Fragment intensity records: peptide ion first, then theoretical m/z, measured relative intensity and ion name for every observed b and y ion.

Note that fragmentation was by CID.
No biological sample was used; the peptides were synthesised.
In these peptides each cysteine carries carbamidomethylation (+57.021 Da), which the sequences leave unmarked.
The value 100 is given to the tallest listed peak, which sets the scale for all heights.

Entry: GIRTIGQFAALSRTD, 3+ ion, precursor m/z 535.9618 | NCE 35
[
164.111 ... 1 b3++;
171.113 ... 1 b2;
196.100 ... 1 y3++;
235.092 ... 13 y2;
271.176 ... 1 b5++;
296.158 ... 3 y5++;
327.214 ... 2 b3;
331.677 ... 3 y6++;
363.716 ... 3 b7++;
367.196 ... 4 y7++;
391.194 ... 31 y3;
428.262 ... 8 b4;
437.251 ... 16 b8++;
440.730 ... 7 y8++;
472.769 ... 51 b9++;
478.226 ... 60 y4;
508.288 ... 58 b10++;
541.346 ... 1 b5;
564.830 ... 68 b11++;
591.310 ... 37 y5;
598.367 ... 2 b6;
608.346 ... 51 b12++;
640.336 ... 1 y12++;
662.347 ... 54 y6;
686.396 ... 100 b13++;
718.386 ... 4 y13++;
726.426 ... 7 b7;
733.384 ... 11 y7;
736.920 ... 56 b14++;
873.494 ... 4 b8;
880.452 ... 2 y8;
944.531 ... 4 b9;
1015.568 ... 7 b10;
1065.532 ... 1 y10
]

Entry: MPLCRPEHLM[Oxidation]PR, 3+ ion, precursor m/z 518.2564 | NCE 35
[
175.119 ... 3 y1;
210.107 ... 1 y3++;
229.101 ... 3 b2;
266.649 ... 1 y4++;
272.172 ... 2 y2;
329.662 ... 1 b5++;
335.179 ... 1 y5++;
342.185 ... 3 b3;
378.188 ... 1 b6++;
419.207 ... 5 y3;
442.710 ... 11 b7++;
448.226 ... 1 y7++;
502.215 ... 3 b4;
511.239 ... 5 b8++;
526.277 ... 1 y8++;
532.291 ... 2 y4;
567.781 ... 2 b9++;
606.292 ... 13 y9++;
641.299 ... 3 b10++;
658.316 ... 2 b5;
662.834 ... 35 y10++;
669.350 ... 3 y5;
711.361 ... 100 y11++;
755.369 ... 3 b6;
798.393 ... 1 y6;
884.412 ... 1 b7;
895.445 ... 1 y7;
1051.547 ... 1 y8
]

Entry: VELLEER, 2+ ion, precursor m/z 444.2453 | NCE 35
[
175.119 ... 1 y1;
229.118 ... 47 b2;
273.648 ... 1 y4++;
304.162 ... 6 y2;
330.190 ... 4 y5++;
342.202 ... 16 b3;
394.711 ... 1 y6++;
433.204 ... 18 y3;
455.286 ... 3 b4;
546.288 ... 28 y4;
584.329 ... 3 b5;
659.372 ... 100 y5;
713.372 ... 1 b6;
788.415 ... 5 y6
]

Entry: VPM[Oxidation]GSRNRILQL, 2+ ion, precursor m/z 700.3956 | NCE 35
[
197.128 ... 1 b2;
260.160 ... 6 y2;
344.164 ... 3 b3;
373.245 ... 6 y3;
379.684 ... 1 b7++;
401.185 ... 2 b4;
456.791 ... 9 y7++;
457.735 ... 13 b8++;
486.329 ... 2 y4;
488.217 ... 2 b5;
500.307 ... 7 y8++;
514.277 ... 4 b9++;
528.817 ... 13 y9++;
570.819 ... 29 b10++;
602.335 ... 12 y10++;
634.848 ... 33 b11++;
642.430 ... 25 y5;
644.318 ... 100 b6;
650.861 ... 33 y11++;
756.473 ... 8 y6;
758.361 ... 4 b7;
912.574 ... 2 y7;
914.463 ... 3 b8;
999.606 ... 1 y8;
1027.547 ... 1 b9;
1056.627 ... 4 y9;
1140.631 ... 1 b10;
1203.663 ... 1 y10
]

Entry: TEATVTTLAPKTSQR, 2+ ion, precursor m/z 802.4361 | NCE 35
[
231.098 ... 1 b2;
302.135 ... 4 b3;
303.178 ... 4 y2;
390.210 ... 3 y3;
394.225 ... 1 y7++;
403.182 ... 4 b4;
491.257 ... 6 y4;
501.291 ... 2 y9++;
502.251 ... 3 b5;
551.814 ... 10 y10++;
557.311 ... 1 b11++;
601.349 ... 8 y11++;
603.298 ... 2 b6;
619.352 ... 2 y5;
651.351 ... 1 b13++;
651.872 ... 13 y12++;
687.391 ... 20 y13++;
704.346 ... 1 b7;
715.380 ... 14 b14++;
716.405 ... 100 y6;
751.912 ... 3 y14++;
787.442 ... 77 y7;
817.430 ... 2 b8;
888.467 ... 3 b9;
900.526 ... 32 y8;
985.520 ... 1 b10;
1001.574 ... 32 y9;
1102.621 ... 65 y10;
1113.615 ... 1 b11;
1201.690 ... 10 y11;
1214.663 ... 2 b12;
1301.695 ... 1 b13;
1302.738 ... 3 y12;
1373.775 ... 1 y13;
1429.753 ... 2 b14
]